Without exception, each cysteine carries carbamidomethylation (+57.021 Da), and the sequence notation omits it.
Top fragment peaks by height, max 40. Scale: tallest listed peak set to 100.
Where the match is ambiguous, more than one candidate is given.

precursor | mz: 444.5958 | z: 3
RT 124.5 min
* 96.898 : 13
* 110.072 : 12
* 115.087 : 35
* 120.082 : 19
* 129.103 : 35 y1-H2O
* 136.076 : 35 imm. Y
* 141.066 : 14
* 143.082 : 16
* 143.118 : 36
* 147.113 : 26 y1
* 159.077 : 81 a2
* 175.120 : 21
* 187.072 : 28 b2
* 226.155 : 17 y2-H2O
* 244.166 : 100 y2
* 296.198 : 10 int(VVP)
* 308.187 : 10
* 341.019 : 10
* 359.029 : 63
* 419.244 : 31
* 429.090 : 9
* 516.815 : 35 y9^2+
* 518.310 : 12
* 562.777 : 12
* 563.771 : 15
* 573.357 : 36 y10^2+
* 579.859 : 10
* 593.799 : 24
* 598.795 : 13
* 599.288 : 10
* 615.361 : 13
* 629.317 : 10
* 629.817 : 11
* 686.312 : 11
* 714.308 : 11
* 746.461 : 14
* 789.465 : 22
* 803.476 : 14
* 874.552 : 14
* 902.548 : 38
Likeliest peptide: DALTRIYGVVPK (strong)
Modified residues: none; Elemental formula: C61H102N16O17; Calculated monoisotopic mass: 1330.7609 Da; Precursor mass error: +3.5 ppm; Intensity explained: 43%; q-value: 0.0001; Protein's organism: Mus musculus; Order taken from the database: D1-A2, T4-V10

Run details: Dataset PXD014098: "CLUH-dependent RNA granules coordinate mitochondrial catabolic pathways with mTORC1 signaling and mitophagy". The origin of the sample is Mus musculus. enzyme=trypsin. Which instrument and fragmentation? Q Exactive and HCD.